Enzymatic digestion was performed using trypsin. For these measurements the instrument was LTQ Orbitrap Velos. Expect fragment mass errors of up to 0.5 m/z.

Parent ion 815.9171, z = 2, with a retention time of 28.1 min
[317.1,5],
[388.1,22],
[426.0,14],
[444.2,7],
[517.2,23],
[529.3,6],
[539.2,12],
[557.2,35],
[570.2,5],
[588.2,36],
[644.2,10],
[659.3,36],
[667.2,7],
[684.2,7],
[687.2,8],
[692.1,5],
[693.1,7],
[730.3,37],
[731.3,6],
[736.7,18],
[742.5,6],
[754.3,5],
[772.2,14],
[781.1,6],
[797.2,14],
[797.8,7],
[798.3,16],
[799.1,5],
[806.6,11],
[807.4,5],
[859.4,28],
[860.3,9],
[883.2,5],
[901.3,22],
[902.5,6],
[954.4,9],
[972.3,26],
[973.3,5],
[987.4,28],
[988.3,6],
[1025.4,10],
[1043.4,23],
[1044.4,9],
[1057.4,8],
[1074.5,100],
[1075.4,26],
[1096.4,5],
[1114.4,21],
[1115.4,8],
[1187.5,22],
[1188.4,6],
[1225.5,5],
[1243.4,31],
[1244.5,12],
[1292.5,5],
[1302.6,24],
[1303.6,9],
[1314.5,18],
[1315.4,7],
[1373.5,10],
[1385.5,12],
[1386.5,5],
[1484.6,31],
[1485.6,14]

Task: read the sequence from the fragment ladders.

At charge 2+, a precursor m/z of 815.9171 gives a neutral mass of 1629.820 Da.

y ions, from the C-terminus, starting at water plus a proton (19.018):
y? 317.1: +298.1 = a gap (residues unknown)
y? 388.1: +71.0 = A
y? 517.2: +129.1 = E
y? 588.2: +71.0 = A
y? 659.3: +71.1 = A
y? 730.3: +71.0 = A
y? 859.4: +129.1 = E
y? 987.4: +128.0 = K/Q
y? 1074.5: +87.1 = S
y? 1187.5: +113.0 = L/I
y? 1302.6: +115.1 = D
y? 1373.5: +70.9 = A
From the last y ion up to MH+: 257.3 = a gap, perhaps A + W, or E + K/Q, or R + T

b-ion ladder, read starting at the N-terminus, from a single proton (1.007):
b? 444.2: +443.2 = a gap (residues unknown)
b? 557.2: +113.0 = L/I
b? 644.2: +87.0 = S
b? 772.2: +128.0 = K/Q
b? 901.3: +129.1 = E
b? 972.3: +71.0 = A
b? 1043.4: +71.1 = A
b? 1114.4: +71.0 = A
b? 1243.4: +129.0 = E
b? 1314.5: +71.1 = A
b? 1385.5: +71.0 = A
b? 1484.6: +99.1 = V
Last b ion to whole peptide (MH+, less water): 128.2 = K/Q

Partial sequence: [257.3]ADLS(K/Q)EAAAEAAV(K/Q). L stands for leucine or isoleucine, which have the same mass.

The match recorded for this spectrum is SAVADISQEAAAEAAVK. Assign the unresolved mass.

SAV accounts for the 257.3 gap (calc. 257.138).
The whole peptide comes to 1629.821 Da, against 1629.820 measured.

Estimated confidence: very strong
Annotated peaks: [(317.1, "y3"), (388.1, "y4"), (426.0, "b5-H2O"), (444.2, "b5"), (517.2, "y5"), (529.3, "a6"), (539.2, "b6-H2O"), (557.2, "b6"), (570.2, "y6-H2O"), (588.2, "y6"), (644.2, "b7"), (659.3, "y7"), (687.2, "y14++"), (730.3, "y8"), (731.3, "y8 isotope"), (736.7, "y15++"), (754.3, "b8-H2O"), (772.2, "b8"), (859.4, "y9"), (860.3, "y9 isotope"), (883.2, "b9-H2O"), (901.3, "b9"), (902.5, "b9 isotope"), (954.4, "b10-H2O"), (972.3, "b10"), (973.3, "b10 isotope"), (987.4, "y10"), (988.3, "y10 isotope"), (1025.4, "b11-H2O"), (1043.4, "b11"), (1044.4, "b11 isotope"), (1057.4, "y11-NH3"), (1074.5, "y11"), (1075.4, "y11 isotope"), (1096.4, "b12-H2O"), (1114.4, "b12"), (1115.4, "b12 isotope"), (1187.5, "y12"), (1188.4, "y12 isotope"), (1225.5, "b13-H2O"), (1243.4, "b13"), (1244.5, "b13 isotope"), (1302.6, "y13"), (1303.6, "y13 isotope"), (1314.5, "b14"), (1315.4, "b14 isotope"), (1373.5, "y14"), (1385.5, "b15"), (1386.5, "b15 isotope"), (1484.6, "b16"), (1485.6, "b16 isotope")]